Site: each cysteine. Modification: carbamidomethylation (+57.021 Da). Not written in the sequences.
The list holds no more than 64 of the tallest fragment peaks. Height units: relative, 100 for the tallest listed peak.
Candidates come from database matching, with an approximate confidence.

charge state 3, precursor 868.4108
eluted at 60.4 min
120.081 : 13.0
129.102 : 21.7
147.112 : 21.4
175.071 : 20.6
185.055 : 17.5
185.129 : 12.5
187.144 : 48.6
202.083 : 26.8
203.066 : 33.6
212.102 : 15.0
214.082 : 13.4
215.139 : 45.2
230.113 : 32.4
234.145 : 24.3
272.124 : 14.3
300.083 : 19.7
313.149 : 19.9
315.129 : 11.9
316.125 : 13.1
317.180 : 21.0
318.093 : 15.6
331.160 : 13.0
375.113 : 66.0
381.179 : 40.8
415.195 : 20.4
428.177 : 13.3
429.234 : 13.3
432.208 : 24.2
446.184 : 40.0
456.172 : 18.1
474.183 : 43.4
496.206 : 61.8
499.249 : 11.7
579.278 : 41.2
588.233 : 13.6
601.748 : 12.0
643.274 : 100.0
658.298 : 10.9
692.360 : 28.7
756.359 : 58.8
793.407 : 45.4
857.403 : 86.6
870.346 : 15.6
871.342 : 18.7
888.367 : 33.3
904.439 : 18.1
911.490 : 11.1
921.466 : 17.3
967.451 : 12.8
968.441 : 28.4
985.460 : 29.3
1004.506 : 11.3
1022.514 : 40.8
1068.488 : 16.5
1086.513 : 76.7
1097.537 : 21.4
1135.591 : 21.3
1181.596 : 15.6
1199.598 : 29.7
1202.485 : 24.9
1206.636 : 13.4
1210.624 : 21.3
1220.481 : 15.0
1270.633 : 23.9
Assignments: 643.274 -> y_5; 857.403 -> y_7; 1086.513 -> y_9; 375.113 -> b_4; 496.206 -> y_4; 756.359 -> y_6; 187.144 -> int LT-CO; 793.407 -> y_7-CH4SO; 215.139 -> int LT; 474.183 -> b_5; 579.278 -> y_5-CH4SO; 1022.514 -> y_9-CH4SO; 381.179 -> y_3; 446.184 -> a_5; 203.066 -> b_2; 888.367 -> b_9; 230.113 -> int TQ; 1199.598 -> y_10; 985.460 -> y_8; 692.360 -> y_12++; 968.441 -> y_8-NH3; 202.083 -> int NS; 1202.485 -> b_13-H2O; 234.145 -> y_2; 432.208 -> y_4-CH4SO; 1270.633 -> y_11; 129.102 -> y_1-H2O; 147.112 -> y_1; 1135.591 -> y_10-CH4SO; 317.180 -> y_3-CH4SO; 175.071 -> a_2; 415.195 -> int VNSN; 313.149 -> int TQT-H2O; 300.083 -> b_3-H2O; 871.342 -> b_9-NH3; 456.172 -> b_5-H2O; 185.055 -> b_2-H2O; 921.466 -> y_8-CH4SO; 318.093 -> b_3; 212.102 -> int TQ-H2O; 272.124 -> int N[Deamidated]GV; 1206.636 -> y_11-CH4SO; 316.125 -> int NSN; 120.081 -> Imm-F; 331.160 -> int TQT; 967.451 -> y_8-H2O; 185.129 -> int LA
Candidates:
* DSN[Deamidated]GVNSNVTSGSLALTQTIFDM[Oxidation]SK (confidence 0.50)
* DSN[Deamidated]GVNSNVTSGSLALTQTLFDM[Oxidation]SK (confidence 0.50)
Neutral mass: 2602.211 Da

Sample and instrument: Protein digestion was performed with trypsin. Which instrument and fragmentation? Q Exactive and HCD.